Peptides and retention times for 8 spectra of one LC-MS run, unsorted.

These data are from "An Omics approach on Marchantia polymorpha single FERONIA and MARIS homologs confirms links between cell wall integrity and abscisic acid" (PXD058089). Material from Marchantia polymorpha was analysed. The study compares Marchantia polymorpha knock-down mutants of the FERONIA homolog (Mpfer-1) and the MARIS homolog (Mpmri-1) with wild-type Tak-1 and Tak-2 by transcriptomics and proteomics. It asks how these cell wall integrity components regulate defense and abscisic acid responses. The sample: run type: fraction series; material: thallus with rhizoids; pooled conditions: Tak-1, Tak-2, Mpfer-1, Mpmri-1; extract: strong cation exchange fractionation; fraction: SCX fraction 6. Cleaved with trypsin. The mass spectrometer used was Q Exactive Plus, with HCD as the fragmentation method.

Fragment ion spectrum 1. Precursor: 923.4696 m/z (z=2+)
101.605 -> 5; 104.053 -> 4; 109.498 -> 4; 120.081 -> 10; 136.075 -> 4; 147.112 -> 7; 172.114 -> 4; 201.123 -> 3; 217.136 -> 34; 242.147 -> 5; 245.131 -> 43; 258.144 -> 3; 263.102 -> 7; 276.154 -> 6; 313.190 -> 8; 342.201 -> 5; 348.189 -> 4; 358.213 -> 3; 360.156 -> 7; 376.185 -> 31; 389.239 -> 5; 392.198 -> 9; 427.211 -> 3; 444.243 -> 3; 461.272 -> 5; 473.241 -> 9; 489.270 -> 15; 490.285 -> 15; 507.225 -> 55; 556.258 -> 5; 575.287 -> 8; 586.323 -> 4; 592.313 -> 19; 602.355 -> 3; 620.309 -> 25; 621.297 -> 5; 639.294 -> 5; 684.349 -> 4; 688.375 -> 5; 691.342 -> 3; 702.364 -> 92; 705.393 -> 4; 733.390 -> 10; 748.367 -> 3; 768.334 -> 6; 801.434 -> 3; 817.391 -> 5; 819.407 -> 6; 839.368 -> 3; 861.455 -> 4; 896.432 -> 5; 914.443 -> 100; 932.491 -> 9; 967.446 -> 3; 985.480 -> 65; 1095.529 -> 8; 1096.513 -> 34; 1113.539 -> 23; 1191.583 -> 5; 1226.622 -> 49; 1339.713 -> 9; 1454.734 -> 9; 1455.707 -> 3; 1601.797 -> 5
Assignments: 147.112 y1, 276.154 y2, 389.239 y3, 490.285 y4, 702.364 y6, 817.391 y7, 914.443 y8, 985.480 y9, 1113.539 y10, 1226.622 y11, 1339.713 y12, 1454.734 y13, 1601.797 y14, 245.131 b2, 392.198 b3, 507.225 b4, 620.309 b5, 733.390 b6, 861.455 b7, 932.491 b8, 258.144 y2-H2O, 684.349 y6-H2O, 896.432 y8-H2O, 1095.529 y10-H2O, 1096.513 y10-NH3, 217.136 a2, 592.313 a5, 705.393 a6, 242.147 int LQ, 263.102 int FD, 342.201 int DIL, 376.185 int LFD, 489.270 int LFDI, 556.258 int PDTLE, 639.294 int PDPDTL, 104.053 imm M, 120.081 imm F
ID: MLFDILQAPDPDTLEK [99%]
RT: 93.5 min

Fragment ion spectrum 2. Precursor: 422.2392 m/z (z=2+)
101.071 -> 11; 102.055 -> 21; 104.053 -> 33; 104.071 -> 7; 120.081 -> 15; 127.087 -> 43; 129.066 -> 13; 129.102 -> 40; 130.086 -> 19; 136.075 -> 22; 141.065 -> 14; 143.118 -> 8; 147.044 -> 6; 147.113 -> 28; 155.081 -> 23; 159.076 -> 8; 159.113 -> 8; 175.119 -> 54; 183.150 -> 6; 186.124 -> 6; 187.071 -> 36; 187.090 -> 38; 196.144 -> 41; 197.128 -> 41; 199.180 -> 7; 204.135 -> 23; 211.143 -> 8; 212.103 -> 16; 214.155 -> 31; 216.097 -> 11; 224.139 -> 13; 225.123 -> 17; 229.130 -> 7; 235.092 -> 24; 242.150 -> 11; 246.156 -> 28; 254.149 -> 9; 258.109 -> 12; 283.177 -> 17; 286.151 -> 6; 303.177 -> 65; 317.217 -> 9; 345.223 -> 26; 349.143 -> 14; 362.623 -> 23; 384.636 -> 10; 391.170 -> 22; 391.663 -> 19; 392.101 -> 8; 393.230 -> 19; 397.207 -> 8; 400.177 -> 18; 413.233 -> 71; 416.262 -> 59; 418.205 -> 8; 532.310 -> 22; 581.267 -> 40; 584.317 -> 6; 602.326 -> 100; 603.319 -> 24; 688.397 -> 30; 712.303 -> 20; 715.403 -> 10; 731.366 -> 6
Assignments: 175.119 y1, 246.156 y2, 345.223 y3, 416.262 y4, 602.326 y6, 715.403 y7, 242.150 b2, 229.130 y2-NH3, 584.317 y6-H2O, 224.139 b2-H2O, 225.123 b2-NH3, 101.071 a1, 214.155 a2, 413.233 precursor-H2O^2+, 258.109 int GEA, 102.055 imm E
ID: QLGEAVAR [99%]
RT: 23.8 min

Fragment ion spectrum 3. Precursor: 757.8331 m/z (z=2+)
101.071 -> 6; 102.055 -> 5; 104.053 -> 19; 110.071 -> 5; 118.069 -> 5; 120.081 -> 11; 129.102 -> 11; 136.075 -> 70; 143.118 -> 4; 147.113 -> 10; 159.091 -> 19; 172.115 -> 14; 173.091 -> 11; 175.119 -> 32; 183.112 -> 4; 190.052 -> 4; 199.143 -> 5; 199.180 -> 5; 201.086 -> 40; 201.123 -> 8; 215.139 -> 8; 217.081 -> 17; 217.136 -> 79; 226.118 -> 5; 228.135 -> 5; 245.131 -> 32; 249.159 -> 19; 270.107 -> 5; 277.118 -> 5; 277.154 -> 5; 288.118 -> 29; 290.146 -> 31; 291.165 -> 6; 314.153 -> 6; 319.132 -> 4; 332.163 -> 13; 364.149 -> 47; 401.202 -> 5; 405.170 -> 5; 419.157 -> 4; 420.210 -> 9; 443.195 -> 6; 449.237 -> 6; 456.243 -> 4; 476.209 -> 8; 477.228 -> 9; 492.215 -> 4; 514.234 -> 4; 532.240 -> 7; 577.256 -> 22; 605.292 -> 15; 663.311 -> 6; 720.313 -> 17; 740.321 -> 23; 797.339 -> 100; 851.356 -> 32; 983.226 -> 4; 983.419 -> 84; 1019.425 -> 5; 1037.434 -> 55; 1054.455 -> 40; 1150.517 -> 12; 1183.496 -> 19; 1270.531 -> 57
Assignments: 175.119 y1, 290.146 y2, 405.170 y3, 476.209 y4, 577.256 y5, 740.321 y6, 797.339 y7, 983.419 y8, 492.215 y8^2+, 1054.455 y9, 1183.496 y10, 1270.531 y11, 245.131 b2, 332.163 b3, 532.240 b5, 1037.434 y9-NH3, 314.153 b3-H2O, 443.195 b4-H2O, 514.234 b5-H2O, 217.136 a2, 173.091 int TA, 183.112 int LS-H2O, 201.123 int LS, 217.081 int SE, 270.107 int SEA-H2O, 288.118 int SEA, 401.202 int LSEA, 102.055 imm E, 104.053 imm M, 136.075 imm Y, 159.091 imm W
ID: MLSEAWGYTADDR [99%]
Probable second peptide in the scan: AEYIWMDGQEGSK [z=2] - 147.113 y1, 201.086 b2, 291.165 y3, 364.149 b3, 420.210 y4, 663.311 b5, 720.313 y7, 851.356 y8, 1150.517 y10
RT: 71.1 min

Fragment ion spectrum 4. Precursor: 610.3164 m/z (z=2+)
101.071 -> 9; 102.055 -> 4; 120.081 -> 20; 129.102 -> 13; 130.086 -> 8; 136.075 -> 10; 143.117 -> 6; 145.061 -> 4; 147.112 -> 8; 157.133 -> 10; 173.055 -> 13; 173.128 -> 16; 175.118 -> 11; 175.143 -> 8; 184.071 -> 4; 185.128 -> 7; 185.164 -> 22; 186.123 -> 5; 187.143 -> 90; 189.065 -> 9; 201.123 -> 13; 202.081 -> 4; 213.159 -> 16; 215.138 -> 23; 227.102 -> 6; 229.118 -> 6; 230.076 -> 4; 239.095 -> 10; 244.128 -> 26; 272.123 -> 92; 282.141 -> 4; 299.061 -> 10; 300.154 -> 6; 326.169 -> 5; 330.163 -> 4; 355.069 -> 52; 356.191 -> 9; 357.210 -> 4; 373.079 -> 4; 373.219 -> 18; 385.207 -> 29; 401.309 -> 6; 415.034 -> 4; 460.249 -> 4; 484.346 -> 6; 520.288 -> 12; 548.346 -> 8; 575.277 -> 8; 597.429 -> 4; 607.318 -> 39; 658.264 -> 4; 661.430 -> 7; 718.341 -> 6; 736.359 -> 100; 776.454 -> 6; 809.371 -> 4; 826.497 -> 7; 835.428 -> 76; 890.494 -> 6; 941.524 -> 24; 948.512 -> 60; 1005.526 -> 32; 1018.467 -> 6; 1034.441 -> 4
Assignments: 175.118 y1, 373.219 y3, 520.288 y4, 607.318 y5, 736.359 y6, 835.428 y7, 948.512 y8, 173.055 b2, 272.123 b3, 385.207 b4, 356.191 y3-NH3, 145.061 a2, 244.128 a3, 357.210 a4, 185.164 int VL-CO, 201.123 int VE-CO, 213.159 int VL, 229.118 int VE, 102.055 imm E, 120.081 imm F
ID: DGVLVESFPTR [90%]
RT: 73.7 min

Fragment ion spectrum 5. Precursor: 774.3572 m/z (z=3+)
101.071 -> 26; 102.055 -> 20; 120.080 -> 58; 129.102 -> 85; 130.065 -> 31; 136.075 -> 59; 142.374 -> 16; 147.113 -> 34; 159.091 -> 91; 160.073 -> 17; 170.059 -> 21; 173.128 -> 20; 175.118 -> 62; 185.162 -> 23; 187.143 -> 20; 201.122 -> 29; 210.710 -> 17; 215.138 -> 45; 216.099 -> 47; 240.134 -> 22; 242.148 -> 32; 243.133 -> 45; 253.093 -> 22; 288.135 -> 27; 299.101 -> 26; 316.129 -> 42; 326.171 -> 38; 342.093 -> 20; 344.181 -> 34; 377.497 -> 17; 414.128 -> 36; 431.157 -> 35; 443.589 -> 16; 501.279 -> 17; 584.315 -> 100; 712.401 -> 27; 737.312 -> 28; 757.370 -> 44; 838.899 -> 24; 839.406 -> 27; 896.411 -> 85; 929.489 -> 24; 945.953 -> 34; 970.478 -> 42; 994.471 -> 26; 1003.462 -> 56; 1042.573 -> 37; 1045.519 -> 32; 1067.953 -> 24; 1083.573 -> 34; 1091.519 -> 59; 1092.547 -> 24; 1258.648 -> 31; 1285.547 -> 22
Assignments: 175.118 y1, 584.315 y5, 712.401 y6, 970.478 y8, 1083.573 y9, 757.370 y13^2+, 838.899 y14^2+, 896.411 y15^2+, 945.953 y16^2+, 1003.462 y17^2+, 316.129 b2, 431.157 b3, 994.471 y17-H2O^2+, 288.135 a2, 215.138 int IE-CO, 243.133 int IE, 101.071 imm Q, 102.055 imm E, 136.075 imm Y, 159.091 imm W, 839.406 y14^2+ 13C
ID: WEDVDYSEDVIEEKPQPSR [99%]
RT: 72.7 min

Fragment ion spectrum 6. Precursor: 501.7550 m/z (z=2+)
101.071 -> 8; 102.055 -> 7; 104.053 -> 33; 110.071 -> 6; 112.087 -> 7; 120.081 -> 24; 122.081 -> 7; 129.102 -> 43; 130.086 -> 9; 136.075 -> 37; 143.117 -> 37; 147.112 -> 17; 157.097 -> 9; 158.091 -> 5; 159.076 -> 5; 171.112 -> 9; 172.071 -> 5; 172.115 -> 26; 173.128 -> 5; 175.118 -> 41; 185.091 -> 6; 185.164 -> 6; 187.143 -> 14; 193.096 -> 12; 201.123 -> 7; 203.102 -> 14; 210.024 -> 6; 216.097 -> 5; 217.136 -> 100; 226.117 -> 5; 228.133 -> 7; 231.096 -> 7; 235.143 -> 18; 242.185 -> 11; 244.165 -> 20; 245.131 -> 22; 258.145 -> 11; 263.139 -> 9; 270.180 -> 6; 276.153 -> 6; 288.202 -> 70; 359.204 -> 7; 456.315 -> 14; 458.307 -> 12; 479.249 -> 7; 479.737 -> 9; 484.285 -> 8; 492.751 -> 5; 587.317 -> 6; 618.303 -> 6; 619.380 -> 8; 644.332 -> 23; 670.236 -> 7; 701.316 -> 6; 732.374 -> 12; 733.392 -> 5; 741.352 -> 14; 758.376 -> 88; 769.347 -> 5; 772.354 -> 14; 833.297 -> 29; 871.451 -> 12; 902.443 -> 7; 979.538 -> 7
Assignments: 175.118 y1, 288.202 y2, 587.317 y5, 644.332 y6, 758.376 y7, 245.131 b2, 158.091 y1-NH3, 741.352 y7-NH3, 217.136 a2, 492.751 precursor-H2O^2+, 157.097 int SP-CO, 172.071 int NG, 185.091 int SP, 228.133 int LN, 104.053 imm M, 112.087 imm R-NH3
ID: MLNGSPDLR [99%]
RT: 42.0 min

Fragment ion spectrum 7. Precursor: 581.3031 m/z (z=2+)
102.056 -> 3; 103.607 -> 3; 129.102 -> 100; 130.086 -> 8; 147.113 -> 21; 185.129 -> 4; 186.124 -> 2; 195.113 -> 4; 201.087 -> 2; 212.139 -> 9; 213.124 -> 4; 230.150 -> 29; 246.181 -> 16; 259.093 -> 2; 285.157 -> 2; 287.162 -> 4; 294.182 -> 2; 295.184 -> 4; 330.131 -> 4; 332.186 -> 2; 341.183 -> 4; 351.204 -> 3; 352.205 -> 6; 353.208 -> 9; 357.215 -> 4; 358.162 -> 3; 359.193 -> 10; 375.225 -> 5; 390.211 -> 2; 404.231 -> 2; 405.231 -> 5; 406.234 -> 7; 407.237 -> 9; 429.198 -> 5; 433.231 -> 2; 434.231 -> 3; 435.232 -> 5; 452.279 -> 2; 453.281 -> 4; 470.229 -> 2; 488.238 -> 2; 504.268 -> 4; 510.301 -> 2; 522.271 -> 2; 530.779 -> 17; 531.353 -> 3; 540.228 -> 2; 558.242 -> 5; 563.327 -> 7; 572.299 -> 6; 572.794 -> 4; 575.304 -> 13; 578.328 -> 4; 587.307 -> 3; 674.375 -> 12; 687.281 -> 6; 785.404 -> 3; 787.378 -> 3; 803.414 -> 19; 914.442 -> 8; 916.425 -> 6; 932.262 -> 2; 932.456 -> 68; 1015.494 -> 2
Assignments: 147.113 y1, 246.181 y2, 375.225 y3, 504.268 y4, 575.304 y5, 674.375 y6, 803.414 y7, 932.456 y8, 530.779 y9^2+, 230.150 b2, 359.193 b3, 488.238 b4, 587.307 b5, 787.378 b7, 916.425 b8, 1015.494 b9, 129.102 y1-H2O, 130.086 y1-NH3, 357.215 y3-H2O, 785.404 y7-H2O, 914.442 y8-H2O, 522.271 y9-NH3^2+, 212.139 b2-H2O, 213.124 b2-NH3, 341.183 b3-H2O, 470.229 b4-H2O, 572.299 precursor-H2O^2+, 572.794 precursor-NH3^2+, 201.087 int AE, 259.093 int EE, 330.131 int AEE, 358.162 int EEV, 429.198 int EEVA, 102.056 imm E
ID: TKEEVAEEVK [99%]
RT: 17.0 min

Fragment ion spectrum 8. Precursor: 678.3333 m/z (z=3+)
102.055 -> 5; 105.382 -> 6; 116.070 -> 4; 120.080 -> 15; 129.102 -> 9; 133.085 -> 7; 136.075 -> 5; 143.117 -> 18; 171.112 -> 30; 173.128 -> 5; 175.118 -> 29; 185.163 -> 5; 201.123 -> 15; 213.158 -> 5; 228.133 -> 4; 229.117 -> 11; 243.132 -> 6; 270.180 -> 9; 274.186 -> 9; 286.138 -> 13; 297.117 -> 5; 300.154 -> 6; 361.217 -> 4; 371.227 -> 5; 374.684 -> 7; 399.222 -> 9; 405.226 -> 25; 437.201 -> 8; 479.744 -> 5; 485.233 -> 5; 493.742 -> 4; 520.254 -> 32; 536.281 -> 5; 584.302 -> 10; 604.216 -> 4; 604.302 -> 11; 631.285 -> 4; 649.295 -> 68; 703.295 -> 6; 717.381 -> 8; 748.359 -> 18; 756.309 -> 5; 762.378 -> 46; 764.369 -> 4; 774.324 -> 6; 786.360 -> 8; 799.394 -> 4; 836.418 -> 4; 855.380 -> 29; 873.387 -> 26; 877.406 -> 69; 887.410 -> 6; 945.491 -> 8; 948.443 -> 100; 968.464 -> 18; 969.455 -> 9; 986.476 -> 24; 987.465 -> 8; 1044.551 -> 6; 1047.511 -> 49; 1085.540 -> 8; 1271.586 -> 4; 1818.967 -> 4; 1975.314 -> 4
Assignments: 175.118 y1, 274.186 y2, 405.226 y3, 520.254 y4, 649.295 y5, 762.378 y6, 877.406 y7, 948.443 y8, 1047.511 y9, 171.112 b2, 270.180 b3, 399.222 b4, 584.302 b6, 786.360 b8, 873.387 b9, 986.476 b10, 1085.540 b11, 631.285 y5-H2O, 855.380 b9-H2O, 968.464 b10-H2O, 969.455 b10-NH3, 143.117 a2, 371.227 a4, 173.128 int SI-CO, 185.163 int IV-CO, 201.123 int SI, 213.158 int IV, 229.117 int VE, 243.132 int IE, 286.138 int VEG, 300.154 int AVE, 102.055 imm E
ID: VAVEGQSDSIVADIEDMVR [99%]
Probable second peptide in the scan: GVTGLDDETVVEVLNEVSR [z=3] - 361.217 y3, 604.302 y5, 717.381 y6, 945.491 y8, 987.465 b10
RT: 96.0 min